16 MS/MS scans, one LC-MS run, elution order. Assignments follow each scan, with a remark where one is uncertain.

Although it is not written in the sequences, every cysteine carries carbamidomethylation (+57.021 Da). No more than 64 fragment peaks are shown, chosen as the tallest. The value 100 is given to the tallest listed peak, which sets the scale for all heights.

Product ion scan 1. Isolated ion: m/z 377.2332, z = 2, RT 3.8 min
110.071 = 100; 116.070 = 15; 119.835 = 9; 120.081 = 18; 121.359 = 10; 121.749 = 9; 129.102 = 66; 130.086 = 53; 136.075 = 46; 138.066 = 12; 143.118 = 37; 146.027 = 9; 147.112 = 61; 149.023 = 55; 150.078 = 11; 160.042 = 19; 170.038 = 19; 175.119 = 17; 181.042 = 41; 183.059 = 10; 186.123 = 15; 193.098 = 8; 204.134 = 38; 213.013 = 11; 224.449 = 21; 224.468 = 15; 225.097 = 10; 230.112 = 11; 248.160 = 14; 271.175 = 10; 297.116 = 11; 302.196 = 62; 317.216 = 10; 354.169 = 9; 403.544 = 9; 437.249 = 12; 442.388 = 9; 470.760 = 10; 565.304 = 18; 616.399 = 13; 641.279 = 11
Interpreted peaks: immonium H at 110.07 | y_1-H2O at 129.10 | y_1-NH3 at 130.09 | y_1 at 147.11 | y_2-H2O at 186.12 | y_2 at 204.13 | b_2 at 225.10 | y_3 at 317.22 | b_4 at 437.25 | y_6 at 616.40
Best match: HSLVLGK
Estimated confidence: 85%
Formula: C34H60N10O9
Backbone bonds with an ion: 5 of 6

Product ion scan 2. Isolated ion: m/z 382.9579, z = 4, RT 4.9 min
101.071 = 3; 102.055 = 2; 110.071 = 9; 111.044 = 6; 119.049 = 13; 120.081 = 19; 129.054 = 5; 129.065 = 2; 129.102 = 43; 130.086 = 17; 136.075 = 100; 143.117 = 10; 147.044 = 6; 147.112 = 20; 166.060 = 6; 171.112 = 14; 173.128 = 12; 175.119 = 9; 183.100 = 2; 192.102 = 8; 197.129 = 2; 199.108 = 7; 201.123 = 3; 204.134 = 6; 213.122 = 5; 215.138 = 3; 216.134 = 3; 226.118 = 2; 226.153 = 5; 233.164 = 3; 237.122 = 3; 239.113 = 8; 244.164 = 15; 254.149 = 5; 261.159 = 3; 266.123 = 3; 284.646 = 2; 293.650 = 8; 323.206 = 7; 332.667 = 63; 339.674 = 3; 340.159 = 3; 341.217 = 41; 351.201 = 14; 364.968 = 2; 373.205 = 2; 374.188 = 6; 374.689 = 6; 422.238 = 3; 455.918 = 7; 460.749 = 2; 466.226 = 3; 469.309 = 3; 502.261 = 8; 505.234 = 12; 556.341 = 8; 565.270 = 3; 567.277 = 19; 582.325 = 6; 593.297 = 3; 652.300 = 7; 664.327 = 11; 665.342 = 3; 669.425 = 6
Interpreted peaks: immonium Q at 101.07 | immonium H at 110.07 | y_1-H2O at 129.10 | y_1-NH3 at 130.09 | immonium Y at 136.08 | y_1 at 147.11 | y_3²⁺ at 171.11 | y_2-H2O at 226.15 | a_2 at 237.12 | y_2 at 244.16 | y_3-H2O at 323.21 | int. TTH at 340.16 | y_3 at 341.22 | y_11³⁺ at 422.24 | y_12³⁺ at 455.92 | y_4 at 469.31 | y_5 at 556.34 | y_10²⁺ at 582.33 | y_6 at 669.43
Best match: YTTHQTQLSKPPK
Estimated confidence: 99%
Formula: C68H109N19O21
Backbone bonds with an ion: 9 of 12

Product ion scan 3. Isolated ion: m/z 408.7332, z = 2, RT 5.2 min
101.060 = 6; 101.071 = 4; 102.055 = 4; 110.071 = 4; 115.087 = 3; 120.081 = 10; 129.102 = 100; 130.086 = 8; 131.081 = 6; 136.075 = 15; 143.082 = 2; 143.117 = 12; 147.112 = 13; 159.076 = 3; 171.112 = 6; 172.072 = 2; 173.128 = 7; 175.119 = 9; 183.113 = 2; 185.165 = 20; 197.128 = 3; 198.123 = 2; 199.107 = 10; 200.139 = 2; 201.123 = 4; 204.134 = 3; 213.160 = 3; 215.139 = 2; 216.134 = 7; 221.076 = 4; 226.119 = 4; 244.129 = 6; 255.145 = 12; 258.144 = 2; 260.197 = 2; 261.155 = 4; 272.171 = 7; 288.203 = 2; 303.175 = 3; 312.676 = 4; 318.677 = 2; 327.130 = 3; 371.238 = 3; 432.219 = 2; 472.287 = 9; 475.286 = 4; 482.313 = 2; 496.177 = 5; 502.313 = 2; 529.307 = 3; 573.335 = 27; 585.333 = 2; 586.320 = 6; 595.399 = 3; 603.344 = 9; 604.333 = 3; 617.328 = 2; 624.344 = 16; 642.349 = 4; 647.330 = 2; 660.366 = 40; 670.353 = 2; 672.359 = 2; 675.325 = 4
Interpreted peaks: no ion series assigned
Best match: not identified

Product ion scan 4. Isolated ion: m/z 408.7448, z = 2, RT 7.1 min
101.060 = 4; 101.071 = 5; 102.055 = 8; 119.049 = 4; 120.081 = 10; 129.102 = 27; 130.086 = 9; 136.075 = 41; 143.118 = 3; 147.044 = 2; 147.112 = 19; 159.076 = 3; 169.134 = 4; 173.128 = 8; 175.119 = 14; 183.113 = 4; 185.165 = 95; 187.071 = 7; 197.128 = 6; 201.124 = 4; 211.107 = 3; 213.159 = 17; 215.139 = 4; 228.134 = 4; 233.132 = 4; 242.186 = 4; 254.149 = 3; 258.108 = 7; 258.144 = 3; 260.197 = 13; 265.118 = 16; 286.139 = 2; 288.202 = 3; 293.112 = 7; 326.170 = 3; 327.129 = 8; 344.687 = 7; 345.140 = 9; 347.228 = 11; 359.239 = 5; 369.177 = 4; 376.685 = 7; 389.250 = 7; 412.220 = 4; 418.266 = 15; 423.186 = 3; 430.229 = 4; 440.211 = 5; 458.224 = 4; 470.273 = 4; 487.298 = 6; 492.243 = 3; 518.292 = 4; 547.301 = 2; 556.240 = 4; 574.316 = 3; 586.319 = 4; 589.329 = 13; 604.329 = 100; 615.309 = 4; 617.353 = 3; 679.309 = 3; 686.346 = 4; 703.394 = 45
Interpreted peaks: immonium E at 102.06 | y_1-H2O at 129.10 | y_1-NH3 at 130.09 | y_1 at 147.11 | int. AS at 159.08 | a_2 at 185.17 | int. GE at 187.07 | y_4-NH3²⁺ at 201.12 | b_2 at 213.16 | a_3 at 242.19 | int. GEA at 258.11 | y_2 at 260.20 | int. VGE at 286.14 | int. GEAS at 345.14 | y_3 at 347.23 | y_4 at 418.27 | y_6-H2O at 586.32 | y_6 at 604.33 | y_7 at 703.39
Best match: IVGEASLK
Estimated confidence: 99%
Formula: C36H65N9O12
Backbone bonds with an ion: 6 of 7

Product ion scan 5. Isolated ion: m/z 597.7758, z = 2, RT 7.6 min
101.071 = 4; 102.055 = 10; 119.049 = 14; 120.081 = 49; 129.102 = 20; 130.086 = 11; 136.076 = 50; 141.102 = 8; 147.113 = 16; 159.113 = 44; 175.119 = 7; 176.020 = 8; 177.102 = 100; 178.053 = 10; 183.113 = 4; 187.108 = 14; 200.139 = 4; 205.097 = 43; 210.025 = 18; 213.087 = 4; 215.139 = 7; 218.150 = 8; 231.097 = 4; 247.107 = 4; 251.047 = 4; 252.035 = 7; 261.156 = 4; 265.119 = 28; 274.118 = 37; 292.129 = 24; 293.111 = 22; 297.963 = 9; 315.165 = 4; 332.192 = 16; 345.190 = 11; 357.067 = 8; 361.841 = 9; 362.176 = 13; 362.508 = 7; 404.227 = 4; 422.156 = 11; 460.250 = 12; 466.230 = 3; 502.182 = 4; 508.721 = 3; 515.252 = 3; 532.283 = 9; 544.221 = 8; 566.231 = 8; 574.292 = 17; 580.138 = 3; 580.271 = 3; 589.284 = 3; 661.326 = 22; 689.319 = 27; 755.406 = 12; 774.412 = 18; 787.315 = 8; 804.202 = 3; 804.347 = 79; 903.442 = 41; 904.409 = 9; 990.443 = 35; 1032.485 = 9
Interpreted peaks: immonium F at 120.08 | y_1-H2O at 129.10 | y_1-NH3 at 130.09 | y_1 at 147.11 | int. SV-CO at 159.11 | a_2 at 177.10 | int. SV at 187.11 | y_2-H2O at 200.14 | b_2 at 205.10 | y_2 at 218.15 | b_3-H2O at 274.12 | b_3 at 292.13 | y_3-NH3 at 315.17 | y_3 at 332.19 | y_5 at 460.25 | y_6 at 574.29 | y_7 at 689.32 | y_8-NH3 at 787.32 | y_8 at 804.35 | y_10 at 990.44
Best match: GFSVDDNGANAK
Estimated confidence: 90%
Formula: C49H75N15O20
Backbone bonds with an ion: 9 of 11

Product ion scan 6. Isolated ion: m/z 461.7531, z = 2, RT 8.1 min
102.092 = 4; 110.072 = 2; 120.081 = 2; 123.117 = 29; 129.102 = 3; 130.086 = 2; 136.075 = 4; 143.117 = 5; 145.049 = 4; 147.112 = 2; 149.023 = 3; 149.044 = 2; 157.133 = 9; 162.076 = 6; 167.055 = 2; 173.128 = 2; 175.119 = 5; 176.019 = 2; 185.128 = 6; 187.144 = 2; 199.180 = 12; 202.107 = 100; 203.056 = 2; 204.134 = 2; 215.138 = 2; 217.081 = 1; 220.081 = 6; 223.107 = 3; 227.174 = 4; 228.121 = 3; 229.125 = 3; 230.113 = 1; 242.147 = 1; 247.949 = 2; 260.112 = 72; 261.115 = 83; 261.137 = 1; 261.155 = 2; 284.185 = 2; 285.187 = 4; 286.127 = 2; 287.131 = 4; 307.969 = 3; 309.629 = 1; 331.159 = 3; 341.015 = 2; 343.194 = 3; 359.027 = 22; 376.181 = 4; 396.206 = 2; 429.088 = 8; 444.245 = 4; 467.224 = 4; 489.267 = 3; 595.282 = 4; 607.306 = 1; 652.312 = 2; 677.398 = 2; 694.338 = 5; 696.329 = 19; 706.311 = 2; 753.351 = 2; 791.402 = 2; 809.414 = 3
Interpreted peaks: immonium Y at 136.08 | y_1 at 175.12 | a_2 at 199.18 | b_2 at 227.17 | y_2-NH3 at 287.13 | y_6-H2O²⁺ at 396.21 | y_3 at 467.22 | y_4 at 595.28 | y_5 at 696.33 | y_6-H2O at 791.40 | y_6 at 809.41
Best match: LLTQYER
Estimated confidence: 75%

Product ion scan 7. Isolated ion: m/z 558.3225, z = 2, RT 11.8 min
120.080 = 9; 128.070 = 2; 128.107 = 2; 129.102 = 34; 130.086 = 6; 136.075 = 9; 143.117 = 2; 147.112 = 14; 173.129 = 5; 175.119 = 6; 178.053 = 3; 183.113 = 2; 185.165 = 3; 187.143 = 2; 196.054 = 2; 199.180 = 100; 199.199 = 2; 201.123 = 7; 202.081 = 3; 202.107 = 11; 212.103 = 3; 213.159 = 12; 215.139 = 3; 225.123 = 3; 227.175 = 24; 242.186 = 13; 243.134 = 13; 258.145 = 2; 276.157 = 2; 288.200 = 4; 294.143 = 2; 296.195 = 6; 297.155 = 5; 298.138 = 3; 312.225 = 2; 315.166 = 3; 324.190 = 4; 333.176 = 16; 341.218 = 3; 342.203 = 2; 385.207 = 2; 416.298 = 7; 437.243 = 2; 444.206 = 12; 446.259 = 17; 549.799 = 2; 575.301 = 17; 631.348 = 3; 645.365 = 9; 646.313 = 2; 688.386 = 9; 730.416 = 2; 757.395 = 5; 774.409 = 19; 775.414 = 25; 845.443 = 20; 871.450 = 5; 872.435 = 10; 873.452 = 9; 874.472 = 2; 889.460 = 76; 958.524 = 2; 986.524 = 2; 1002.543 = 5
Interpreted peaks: y_1-H2O at 129.10 | y_1-NH3 at 130.09 | y_1 at 147.11 | int. SI-CO at 173.13 | int. SI-H2O at 183.11 | a_2 at 199.18 | int. SI at 201.12 | int. NS at 202.08 | int. IE-CO at 215.14 | int. IE-H2O at 225.12 | b_2 at 227.18 | int. IE at 243.13 | y_2-H2O at 258.15 | y_2 at 276.16 | y_3-H2O at 315.17 | b_3-NH3 at 324.19 | y_3 at 333.18 | b_3 at 341.22 | int. NSIE at 444.21 | y_4 at 446.26 | precursor-NH3²⁺ at 549.80 | y_5 at 575.30 | y_6 at 688.39 | y_7 at 775.41 | y_8-H2O at 871.45 | y_8-NH3 at 872.44 | y_8 at 889.46 | y_9 at 1002.54
Best match: LINSIEIGEK
Estimated confidence: 90%
Formula: C49H86N12O17
Backbone bonds with an ion: 9 of 9

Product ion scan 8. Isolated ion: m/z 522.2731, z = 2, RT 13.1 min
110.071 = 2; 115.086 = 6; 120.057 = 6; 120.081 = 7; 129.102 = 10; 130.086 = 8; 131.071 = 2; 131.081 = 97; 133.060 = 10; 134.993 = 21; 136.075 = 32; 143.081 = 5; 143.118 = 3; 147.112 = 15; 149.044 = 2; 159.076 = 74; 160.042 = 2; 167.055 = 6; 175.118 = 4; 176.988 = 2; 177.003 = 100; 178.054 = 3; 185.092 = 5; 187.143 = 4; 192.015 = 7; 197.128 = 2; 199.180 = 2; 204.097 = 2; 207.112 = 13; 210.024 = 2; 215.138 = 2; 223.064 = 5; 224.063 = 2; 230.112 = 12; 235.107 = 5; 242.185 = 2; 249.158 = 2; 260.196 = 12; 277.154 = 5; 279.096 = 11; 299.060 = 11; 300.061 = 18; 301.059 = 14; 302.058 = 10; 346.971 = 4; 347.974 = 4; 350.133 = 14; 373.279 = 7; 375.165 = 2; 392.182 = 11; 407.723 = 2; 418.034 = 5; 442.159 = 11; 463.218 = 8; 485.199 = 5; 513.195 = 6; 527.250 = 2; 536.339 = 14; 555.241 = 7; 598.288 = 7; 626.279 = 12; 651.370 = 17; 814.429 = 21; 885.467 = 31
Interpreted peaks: int. AA-CO at 115.09 | y_1-H2O at 129.10 | y_1-NH3 at 130.09 | a_2 at 131.08 | immonium Y at 136.08 | int. AA at 143.08 | y_1 at 147.11 | b_2 at 159.08 | int. AY-CO at 207.11 | b_3 at 230.11 | int. AY at 235.11 | y_2-H2O at 242.19 | int. YL-CO at 249.16 | y_2 at 260.20 | int. YL at 277.15 | int. YD at 279.10 | int. AYD at 350.13 | y_3 at 373.28 | b_4-H2O at 375.17 | int. DYL at 392.18 | y_6²⁺ at 407.72 | int. YDY at 442.16 | int. AYDY at 513.20 | y_4 at 536.34 | int. YDYL at 555.24 | y_5 at 651.37 | y_6 at 814.43 | y_7 at 885.47
Best match: SAAYDYLIK
Estimated confidence: 99%
Formula: C49H74N10O15
Backbone bonds with an ion: 7 of 8

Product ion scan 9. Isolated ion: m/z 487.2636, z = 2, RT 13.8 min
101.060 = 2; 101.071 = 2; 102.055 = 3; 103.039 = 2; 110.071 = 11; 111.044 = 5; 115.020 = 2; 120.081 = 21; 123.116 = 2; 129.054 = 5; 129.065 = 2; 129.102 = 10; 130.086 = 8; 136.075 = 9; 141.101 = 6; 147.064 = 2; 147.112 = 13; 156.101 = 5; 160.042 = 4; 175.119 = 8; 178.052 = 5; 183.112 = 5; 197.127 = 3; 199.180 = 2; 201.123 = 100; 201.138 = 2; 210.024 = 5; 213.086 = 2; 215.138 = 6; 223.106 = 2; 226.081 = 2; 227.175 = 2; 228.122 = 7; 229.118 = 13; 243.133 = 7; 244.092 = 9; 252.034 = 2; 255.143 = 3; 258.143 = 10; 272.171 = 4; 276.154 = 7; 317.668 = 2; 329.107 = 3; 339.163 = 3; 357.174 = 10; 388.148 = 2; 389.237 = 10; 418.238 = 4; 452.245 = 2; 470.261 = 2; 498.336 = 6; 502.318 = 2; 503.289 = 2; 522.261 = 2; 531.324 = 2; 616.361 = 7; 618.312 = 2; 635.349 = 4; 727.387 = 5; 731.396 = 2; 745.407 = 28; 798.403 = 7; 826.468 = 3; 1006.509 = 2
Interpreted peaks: immonium E at 102.06 | y_1-H2O at 129.10 | y_1-NH3 at 130.09 | y_1 at 147.11 | int. IL-CO at 199.18 | a_2 at 201.12 | int. IE-CO at 215.14 | int. EN-H2O at 226.08 | int. IL at 227.18 | b_2 at 229.12 | int. IE at 243.13 | int. EN at 244.09 | y_2-H2O at 258.14 | y_2 at 276.15 | int. IEN-H2O at 339.16 | int. IEN at 357.17 | y_3 at 389.24 | int. IENI at 470.26 | y_4 at 502.32 | y_5 at 616.36 | y_6-H2O at 727.39 | y_6 at 745.41
Best match: DIENILEK
Estimated confidence: 95%
Formula: C42H72N10O16
Backbone bonds with an ion: 6 of 7

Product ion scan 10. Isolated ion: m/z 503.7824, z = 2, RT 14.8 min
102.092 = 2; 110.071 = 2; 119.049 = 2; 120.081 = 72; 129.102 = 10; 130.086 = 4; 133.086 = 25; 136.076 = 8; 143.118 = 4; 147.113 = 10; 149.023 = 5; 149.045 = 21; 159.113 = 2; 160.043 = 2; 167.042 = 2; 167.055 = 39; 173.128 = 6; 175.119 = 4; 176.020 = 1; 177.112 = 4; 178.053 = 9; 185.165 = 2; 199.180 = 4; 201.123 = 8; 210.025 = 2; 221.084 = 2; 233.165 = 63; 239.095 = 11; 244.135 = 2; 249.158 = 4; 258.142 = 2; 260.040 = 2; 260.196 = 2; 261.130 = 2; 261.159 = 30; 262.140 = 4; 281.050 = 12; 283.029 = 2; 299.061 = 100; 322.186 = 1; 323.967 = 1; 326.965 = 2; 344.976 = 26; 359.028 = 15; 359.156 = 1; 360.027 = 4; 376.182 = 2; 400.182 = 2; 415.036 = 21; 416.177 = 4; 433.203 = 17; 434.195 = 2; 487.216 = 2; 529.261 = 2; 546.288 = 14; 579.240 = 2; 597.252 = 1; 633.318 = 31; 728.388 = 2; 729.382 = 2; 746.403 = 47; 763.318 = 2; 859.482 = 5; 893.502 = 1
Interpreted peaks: immonium F at 120.08 | y_1-H2O at 129.10 | y_1-NH3 at 130.09 | y_1 at 147.11 | int. LS-CO at 173.13 | int. LS at 201.12 | a_2 at 233.17 | int. SLG at 258.14 | b_2 at 261.16 | y_2 at 262.14 | y_3-NH3 at 359.16 | y_3 at 376.18 | int. LGND at 400.18 | y_4-NH3 at 416.18 | y_4 at 433.20 | y_5-NH3 at 529.26 | y_5 at 546.29 | y_6 at 633.32 | y_7-NH3 at 729.38 | y_7 at 746.40 | y_8 at 859.48
Best match: FLLSLGNDK
Estimated confidence: 99%
Formula: C46H75N11O14
Backbone bonds with an ion: 8 of 8

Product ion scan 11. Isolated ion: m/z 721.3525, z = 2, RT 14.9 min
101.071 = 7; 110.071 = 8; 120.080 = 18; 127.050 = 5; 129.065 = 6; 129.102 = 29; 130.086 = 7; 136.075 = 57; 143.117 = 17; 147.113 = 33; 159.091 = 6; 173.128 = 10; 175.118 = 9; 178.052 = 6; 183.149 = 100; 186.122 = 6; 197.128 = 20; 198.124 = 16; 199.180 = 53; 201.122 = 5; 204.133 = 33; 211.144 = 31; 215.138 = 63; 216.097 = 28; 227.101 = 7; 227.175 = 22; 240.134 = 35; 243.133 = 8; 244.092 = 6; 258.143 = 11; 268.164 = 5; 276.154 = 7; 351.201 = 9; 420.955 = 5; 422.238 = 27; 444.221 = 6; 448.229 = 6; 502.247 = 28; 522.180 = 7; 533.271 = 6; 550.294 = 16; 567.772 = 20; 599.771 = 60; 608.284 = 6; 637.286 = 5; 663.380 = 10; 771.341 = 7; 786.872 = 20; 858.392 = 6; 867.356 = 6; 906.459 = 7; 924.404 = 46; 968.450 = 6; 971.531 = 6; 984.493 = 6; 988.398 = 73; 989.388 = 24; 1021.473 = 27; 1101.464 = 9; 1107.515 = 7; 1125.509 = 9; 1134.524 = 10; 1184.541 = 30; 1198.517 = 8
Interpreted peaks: immonium Q at 101.07 | immonium F at 120.08 | b_2-H2O at 127.05 | y_1-H2O at 129.10 | y_1-NH3 at 130.09 | immonium Y at 136.08 | y_1 at 147.11 | y_2-H2O at 186.12 | y_2 at 204.13 | b_3-H2O at 240.13 | b_3 at 258.14 | y_3 at 351.20 | y_4 at 422.24 | y_9-H2O²⁺ at 502.25 | int. YDNE at 522.18 | y_5-NH3 at 533.27 | y_5 at 550.29 | y_6 at 663.38 | y_8 at 906.46 | y_10 at 1184.54
Best match: GSIYDNEIQAFGK
Estimated confidence: 99%
Formula: C64H96N16O22
Backbone bonds with an ion: 8 of 12

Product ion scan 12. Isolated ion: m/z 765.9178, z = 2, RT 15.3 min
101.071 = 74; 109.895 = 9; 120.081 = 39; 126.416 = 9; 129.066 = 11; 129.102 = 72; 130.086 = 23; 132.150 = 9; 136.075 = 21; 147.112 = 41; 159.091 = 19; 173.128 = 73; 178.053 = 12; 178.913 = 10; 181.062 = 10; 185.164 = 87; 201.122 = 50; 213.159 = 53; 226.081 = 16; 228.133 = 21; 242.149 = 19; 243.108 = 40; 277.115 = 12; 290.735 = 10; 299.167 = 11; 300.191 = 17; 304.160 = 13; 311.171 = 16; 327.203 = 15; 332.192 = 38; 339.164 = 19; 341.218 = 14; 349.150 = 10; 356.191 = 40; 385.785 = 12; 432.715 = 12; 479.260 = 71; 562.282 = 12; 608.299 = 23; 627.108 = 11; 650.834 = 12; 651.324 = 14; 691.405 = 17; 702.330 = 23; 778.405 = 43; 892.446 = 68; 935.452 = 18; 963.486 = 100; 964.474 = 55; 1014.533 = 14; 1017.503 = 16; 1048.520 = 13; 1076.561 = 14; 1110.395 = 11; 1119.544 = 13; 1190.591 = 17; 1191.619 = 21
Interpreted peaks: immonium Q at 101.07 | immonium F at 120.08 | y_1-H2O at 129.10 | y_1-NH3 at 130.09 | y_1 at 147.11 | a_2 at 185.16 | b_2 at 213.16 | int. NL at 228.13 | int. LQ at 242.15 | int. QN at 243.11 | int. EF at 277.12 | y_3 at 332.19 | b_3 at 341.22 | int. LQN at 356.19 | y_4 at 479.26 | y_5 at 608.30 | y_12-H2O²⁺ at 650.83 | y_12-NH3²⁺ at 651.32 | y_7 at 778.41 | y_8 at 892.45 | y_9 at 963.49 | y_10 at 1076.56
Best match: VLQNLANGIEFGQK
Estimated confidence: 99%
Formula: C68H111N19O21
Backbone bonds with an ion: 10 of 13

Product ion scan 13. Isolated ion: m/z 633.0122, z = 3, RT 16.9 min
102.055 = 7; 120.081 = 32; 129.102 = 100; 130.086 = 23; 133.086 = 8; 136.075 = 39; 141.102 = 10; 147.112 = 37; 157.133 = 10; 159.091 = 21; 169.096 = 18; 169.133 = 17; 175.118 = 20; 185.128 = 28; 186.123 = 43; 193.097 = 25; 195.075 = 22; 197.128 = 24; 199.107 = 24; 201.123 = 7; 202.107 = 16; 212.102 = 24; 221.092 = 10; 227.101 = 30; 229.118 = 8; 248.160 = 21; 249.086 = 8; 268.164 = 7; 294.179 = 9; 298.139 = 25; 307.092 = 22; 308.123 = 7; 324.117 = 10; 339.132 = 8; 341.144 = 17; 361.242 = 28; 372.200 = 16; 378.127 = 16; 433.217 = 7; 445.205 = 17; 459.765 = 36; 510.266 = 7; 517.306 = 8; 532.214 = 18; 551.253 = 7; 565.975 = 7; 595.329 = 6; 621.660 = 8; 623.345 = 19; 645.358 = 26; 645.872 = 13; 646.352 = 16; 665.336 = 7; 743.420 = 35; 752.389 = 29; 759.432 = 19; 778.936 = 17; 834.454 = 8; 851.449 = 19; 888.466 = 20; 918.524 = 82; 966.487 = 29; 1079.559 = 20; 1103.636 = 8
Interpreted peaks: immonium E at 102.06 | immonium F at 120.08 | y_1-H2O at 129.10 | y_1-NH3 at 130.09 | y_1 at 147.11 | immonium W at 159.09 | b_2-NH3 at 195.08 | b_2 at 212.10 | y_2 at 248.16 | int. APV at 268.16 | int. PEA at 298.14 | b_3-NH3 at 324.12 | b_3 at 341.14 | y_3 at 361.24 | int. WGK at 372.20 | int. PAEF at 445.21 | y_8²⁺ at 459.77 | y_11²⁺ at 645.36 | y_13²⁺ at 743.42 | y_14²⁺ at 778.94 | y_15-H2O²⁺ at 834.45 | y_8 at 918.52 | y_10 at 1103.64
Best match: NPEAPVWGKPAEFILTK
Estimated confidence: 99%
Formula: C90H137N21O24
Backbone bonds with an ion: 9 of 16

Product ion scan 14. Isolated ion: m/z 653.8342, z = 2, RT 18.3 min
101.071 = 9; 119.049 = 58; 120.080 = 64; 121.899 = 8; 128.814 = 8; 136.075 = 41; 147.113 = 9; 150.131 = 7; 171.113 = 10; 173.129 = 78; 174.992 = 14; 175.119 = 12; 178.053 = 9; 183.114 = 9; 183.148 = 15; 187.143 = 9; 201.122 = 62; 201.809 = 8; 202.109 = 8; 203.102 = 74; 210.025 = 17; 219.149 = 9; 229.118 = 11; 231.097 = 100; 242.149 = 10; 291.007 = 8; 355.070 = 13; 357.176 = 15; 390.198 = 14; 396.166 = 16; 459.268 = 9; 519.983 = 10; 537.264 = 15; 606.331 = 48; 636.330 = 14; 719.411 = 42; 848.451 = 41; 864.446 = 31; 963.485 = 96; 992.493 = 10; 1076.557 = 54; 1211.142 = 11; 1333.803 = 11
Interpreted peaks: immonium F at 120.08 | int. GI at 171.11 | y_1 at 175.12 | int. ID-CO at 201.12 | a_2 at 203.10 | int. ID at 229.12 | b_2 at 231.10 | int. ELF at 390.20 | y_4 at 459.27 | y_5 at 606.33 | y_6 at 719.41 | y_7 at 848.45 | y_8 at 963.49 | y_9 at 1076.56
Best match: TEIDELFNGIR
Estimated confidence: 99%
Formula: C57H91N15O20
Backbone bonds with an ion: 7 of 10

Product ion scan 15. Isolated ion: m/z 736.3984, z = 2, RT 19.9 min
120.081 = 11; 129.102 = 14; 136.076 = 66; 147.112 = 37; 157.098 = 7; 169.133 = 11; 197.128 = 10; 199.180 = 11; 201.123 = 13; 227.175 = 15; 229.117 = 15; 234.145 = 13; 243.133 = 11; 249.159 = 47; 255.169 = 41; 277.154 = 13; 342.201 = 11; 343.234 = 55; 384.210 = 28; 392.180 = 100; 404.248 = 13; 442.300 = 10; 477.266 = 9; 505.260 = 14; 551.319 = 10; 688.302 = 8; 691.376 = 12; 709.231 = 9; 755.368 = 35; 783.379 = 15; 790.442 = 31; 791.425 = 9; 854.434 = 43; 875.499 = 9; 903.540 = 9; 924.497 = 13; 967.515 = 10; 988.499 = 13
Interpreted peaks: immonium F at 120.08 | y_1-H2O at 129.10 | immonium Y at 136.08 | y_1 at 147.11 | int. VG at 157.10 | int. LL-CO at 199.18 | int. IS at 201.12 | int. LL at 227.18 | int. DL at 229.12 | y_2 at 234.15 | a_2 at 249.16 | b_2 at 277.15 | int. DLL at 342.20 | b_3 at 392.18 | y_4 at 404.25 | a_4 at 477.27 | b_4 at 505.26 | y_5 at 551.32 | y_7-CH4SO at 691.38 | y_7 at 755.37 | y_8-CH4SO at 790.44 | y_8 at 854.43 | y_9 at 967.52
Best match: IYDLLVGM[Oxidation]FGISK
Estimated confidence: 99%
Formula: C69H110N14O19S
Backbone bonds with an ion: 9 of 12

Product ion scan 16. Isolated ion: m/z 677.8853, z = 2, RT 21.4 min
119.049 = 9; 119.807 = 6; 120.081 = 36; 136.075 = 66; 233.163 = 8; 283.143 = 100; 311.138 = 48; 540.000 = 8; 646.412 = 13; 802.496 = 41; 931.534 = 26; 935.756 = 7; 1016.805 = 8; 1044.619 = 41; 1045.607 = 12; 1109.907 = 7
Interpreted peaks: immonium F at 120.08 | immonium Y at 136.08 | a_2 at 283.14 | b_2 at 311.14 | y_6 at 646.41 | y_8 at 802.50 | y_9 at 931.53 | y_10 at 1044.62
Best match: YFLEGVVTSVLK
Estimated confidence: 90%
Formula: C65H103N13O18
Backbone bonds with an ion: 4 of 11

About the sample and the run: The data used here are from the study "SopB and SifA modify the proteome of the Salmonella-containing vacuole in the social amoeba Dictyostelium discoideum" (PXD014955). Organisms in this study: Dictyostelium discoideum and Salmonella enterica subsp. enterica serovar Typhimurium str. 14028S. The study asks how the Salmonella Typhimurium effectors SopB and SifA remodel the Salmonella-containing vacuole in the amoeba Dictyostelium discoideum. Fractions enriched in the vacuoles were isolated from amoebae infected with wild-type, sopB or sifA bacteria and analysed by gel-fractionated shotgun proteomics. Conditions of this sample: fraction: gel slice 1. The proteins had been digested by trypsin. Spectra were recorded on Q Exactive using HCD fragmentation.